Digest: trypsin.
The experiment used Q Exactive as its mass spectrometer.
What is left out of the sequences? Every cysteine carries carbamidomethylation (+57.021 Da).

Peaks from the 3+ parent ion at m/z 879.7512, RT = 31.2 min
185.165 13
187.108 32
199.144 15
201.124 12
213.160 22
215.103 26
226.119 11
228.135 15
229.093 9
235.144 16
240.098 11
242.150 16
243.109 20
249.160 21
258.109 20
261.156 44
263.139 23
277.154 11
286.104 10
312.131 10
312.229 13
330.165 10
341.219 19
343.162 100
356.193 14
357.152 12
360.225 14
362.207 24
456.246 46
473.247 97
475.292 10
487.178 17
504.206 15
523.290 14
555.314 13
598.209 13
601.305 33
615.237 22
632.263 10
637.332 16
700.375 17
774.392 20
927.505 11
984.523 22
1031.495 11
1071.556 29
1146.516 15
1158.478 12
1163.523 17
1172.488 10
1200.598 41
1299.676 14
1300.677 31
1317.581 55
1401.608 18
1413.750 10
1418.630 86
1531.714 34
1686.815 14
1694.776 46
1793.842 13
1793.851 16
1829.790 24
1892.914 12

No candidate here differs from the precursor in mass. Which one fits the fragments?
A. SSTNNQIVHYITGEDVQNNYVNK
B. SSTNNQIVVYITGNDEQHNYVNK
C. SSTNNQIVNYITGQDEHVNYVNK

Answer B: SSTNNQIVVYITGNDEQHNYVNK.

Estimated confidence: 0.90
Assigned peaks: y2 261.16 | y3 360.23 | y4 523.29 | y5 637.33 | y6 774.39 | y8 1031.50 | y9 1146.52 | y11 1317.58 | y12 1418.63 | y13 1531.71 | y14 1694.78 | y15 1793.84 | y16 1892.91 | b5 504.21 | b6 632.26 | y12-17 1401.61 | b3-18 258.11 | b5-17 487.18 | b6-17 615.24 | int IVV 312.23 | int QIV 341.22 | int NQI 356.19 | int NNQ 357.15 | int VVY 362.21 | int IVVY 475.29